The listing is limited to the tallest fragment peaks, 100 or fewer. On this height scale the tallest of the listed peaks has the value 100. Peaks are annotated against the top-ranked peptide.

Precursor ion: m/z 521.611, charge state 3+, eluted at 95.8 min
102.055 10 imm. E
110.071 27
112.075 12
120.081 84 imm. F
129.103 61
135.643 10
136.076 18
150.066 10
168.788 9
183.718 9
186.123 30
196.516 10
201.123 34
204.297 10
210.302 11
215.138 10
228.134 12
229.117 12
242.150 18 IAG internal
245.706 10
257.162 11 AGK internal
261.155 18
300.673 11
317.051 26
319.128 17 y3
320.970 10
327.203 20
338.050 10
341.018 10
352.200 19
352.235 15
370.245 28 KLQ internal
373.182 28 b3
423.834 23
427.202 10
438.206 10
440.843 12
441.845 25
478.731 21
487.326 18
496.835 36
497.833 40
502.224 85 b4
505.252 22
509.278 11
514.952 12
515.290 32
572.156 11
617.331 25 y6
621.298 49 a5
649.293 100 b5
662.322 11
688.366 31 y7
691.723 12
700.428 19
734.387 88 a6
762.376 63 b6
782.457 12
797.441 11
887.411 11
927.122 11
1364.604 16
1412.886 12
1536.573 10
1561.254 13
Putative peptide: RSEEFLIAGKLQDG
Match probability: 99%
Modifications: none | Calculated mass: 1561.8100 Da | Matched intensity: 43% | Measured neutral mass: 1561.811 Da | Order not fixed by the main ion series: R1-E3, G9-L11, Q12-G14

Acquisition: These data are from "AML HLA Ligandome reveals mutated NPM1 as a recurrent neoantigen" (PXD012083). The material is from Homo sapiens. Sample details: material: peripheral blood mononuclear cells; clinical group: acute myeloid leukemia; extract: HLA-bound peptides (immunoprecipitation). The peptides were analyzed without enzymatic digestion. Fragmentation technique: HCD.